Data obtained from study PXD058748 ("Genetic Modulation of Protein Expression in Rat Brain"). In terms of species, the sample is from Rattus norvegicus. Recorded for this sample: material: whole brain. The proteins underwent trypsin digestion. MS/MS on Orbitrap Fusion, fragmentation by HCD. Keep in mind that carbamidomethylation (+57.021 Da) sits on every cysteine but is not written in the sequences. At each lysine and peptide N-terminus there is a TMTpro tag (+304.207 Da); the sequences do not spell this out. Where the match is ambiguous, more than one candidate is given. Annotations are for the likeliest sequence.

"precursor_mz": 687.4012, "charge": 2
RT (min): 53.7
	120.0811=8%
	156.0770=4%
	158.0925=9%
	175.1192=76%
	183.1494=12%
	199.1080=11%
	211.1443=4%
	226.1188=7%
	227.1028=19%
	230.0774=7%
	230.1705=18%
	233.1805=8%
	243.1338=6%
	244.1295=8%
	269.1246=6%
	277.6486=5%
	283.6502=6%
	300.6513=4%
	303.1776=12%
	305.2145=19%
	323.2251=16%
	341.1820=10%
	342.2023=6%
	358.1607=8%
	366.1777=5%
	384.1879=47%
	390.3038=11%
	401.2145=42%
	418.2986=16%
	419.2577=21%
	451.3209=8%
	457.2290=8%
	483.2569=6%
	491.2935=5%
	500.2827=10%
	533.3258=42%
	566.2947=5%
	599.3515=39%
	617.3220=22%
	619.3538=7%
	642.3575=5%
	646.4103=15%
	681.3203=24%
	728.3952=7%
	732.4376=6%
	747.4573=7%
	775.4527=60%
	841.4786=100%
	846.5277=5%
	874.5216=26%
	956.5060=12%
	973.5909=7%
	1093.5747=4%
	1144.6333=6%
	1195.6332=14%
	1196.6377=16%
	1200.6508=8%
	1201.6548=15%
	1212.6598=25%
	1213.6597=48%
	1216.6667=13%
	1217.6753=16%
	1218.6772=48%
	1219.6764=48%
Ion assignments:
y1-NH3 158.09
y1 175.12
PE-CO internal 199.11
PE internal 227.10
LE internal 243.13
cleaved tag 305.21
LEV internal 342.20
DLE internal 358.16
y3-NH3 384.19
a1 390.30
y3 401.21
b1 418.30
DLEV internal 457.23
y4-NH3 483.26
y4 500.28
b2 533.33
y5 599.35
b3 646.41
y6 728.40
a4 747.46
b4 775.45
y7 841.48
a5 846.53
b5 874.52
y8 956.51
b6 973.59
Putative peptide: LDLEVVPER - 0.99
PTMs: only the fixed ones | Precursor error: -0.6 ppm | Share of listed intensity explained: 55% | Cleavages seen: 7 of 8 | From protein: Phagosome assembly factor 1 (Phaf1, O08654) | Taxon: Rattus norvegicus | Residues whose order the peaks leave open: P7-E8